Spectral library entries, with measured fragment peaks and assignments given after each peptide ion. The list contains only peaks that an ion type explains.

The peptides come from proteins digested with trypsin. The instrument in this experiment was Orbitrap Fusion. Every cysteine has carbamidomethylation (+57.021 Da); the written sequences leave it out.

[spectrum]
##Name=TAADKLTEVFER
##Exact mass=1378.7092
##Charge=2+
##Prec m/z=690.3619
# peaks
120.081(1%) imm F
145.097(27%) a2
158.092(1%) y1-NH3
173.092(43%) b2
175.119(16%) y1
187.071(2%) AD internal
226.119(15%) b3-H2O
244.129(26%) b3
258.108(3%) AAD internal
287.135(1%) y2-NH3
304.161(3%) y2
315.166(5%) ADK internal
341.146(2%) b4-H2O
344.183(1%) LTE internal
357.213(2%) DKL internal
359.156(14%) b4
386.204(2%) AADK internal
428.250(6%) ADKL internal
434.203(3%) y3-NH3
443.250(1%) LTEV internal
451.230(11%) y3
469.241(3%) b5-H2O
487.251(5%) b5
511.287(18%) y8²⁺
550.299(16%) y4
559.795(2%) y9-H2O²⁺
568.801(8%) y9²⁺
572.338(3%) a6
582.326(10%) b6-H2O
595.314(5%) y10-H2O²⁺
600.335(17%) b6
604.320(17%) y10²⁺
630.831(1%) y11-H2O²⁺
639.838(10%) y11²⁺
679.341(20%) y5
681.358(11%) parent-H2O²⁺
701.382(2%) b7
762.376(3%) y6-H2O
780.389(100%) y6
830.427(4%) b8
875.463(4%) y7-H2O
876.450(2%) y7-NH3
893.473(94%) y7
929.487(2%) b9
1004.541(1%) y8-NH3
1021.568(28%) y8
1118.588(2%) y9-H2O
1136.594(24%) y9
1190.602(1%) y10-NH3
1207.630(22%) y10
How sure: 0.99